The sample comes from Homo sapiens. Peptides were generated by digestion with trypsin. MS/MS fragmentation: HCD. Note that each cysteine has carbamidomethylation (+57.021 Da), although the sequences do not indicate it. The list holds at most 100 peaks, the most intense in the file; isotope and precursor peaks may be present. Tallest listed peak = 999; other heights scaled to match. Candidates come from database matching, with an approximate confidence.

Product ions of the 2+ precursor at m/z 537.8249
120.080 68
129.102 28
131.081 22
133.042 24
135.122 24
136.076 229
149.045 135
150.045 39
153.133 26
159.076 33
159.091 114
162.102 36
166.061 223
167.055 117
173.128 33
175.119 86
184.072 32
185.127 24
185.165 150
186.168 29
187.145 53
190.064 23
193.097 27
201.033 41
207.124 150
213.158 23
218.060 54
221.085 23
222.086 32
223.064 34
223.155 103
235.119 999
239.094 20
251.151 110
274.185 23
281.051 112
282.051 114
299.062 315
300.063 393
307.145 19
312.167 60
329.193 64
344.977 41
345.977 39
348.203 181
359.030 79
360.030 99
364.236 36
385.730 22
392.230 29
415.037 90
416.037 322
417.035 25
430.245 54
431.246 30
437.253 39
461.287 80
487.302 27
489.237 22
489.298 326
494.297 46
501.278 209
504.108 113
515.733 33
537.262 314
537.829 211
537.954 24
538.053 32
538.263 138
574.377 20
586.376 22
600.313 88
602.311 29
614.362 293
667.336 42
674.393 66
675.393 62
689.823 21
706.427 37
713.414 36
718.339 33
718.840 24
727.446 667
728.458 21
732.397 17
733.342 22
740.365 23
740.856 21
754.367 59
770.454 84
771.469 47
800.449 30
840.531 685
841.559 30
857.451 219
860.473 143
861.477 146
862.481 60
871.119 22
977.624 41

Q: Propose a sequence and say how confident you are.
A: PHIIIATPGR, very strong, 99%

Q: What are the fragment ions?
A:
ion	m/z
y1	175.119
int. IA	185.127
a2	207.124
int. HI-CO	223.155
b2	235.119
int. HI	251.151
y3-NH3	312.167
y3	329.193
b3	348.203
int. HII	364.236
y4	430.245
y4 M+1	431.246
b4	461.287
y9++	489.298
y5	501.278
precursor++	537.829
b5	574.377
y6	614.362
y7	727.446
y7 M+1	728.458
y8	840.531

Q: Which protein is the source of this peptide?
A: Probable ATP-dependent RNA helicase DDX47 (DDX47, Q9H0S4), residues 143 to 152.

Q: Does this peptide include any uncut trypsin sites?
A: No site was missed.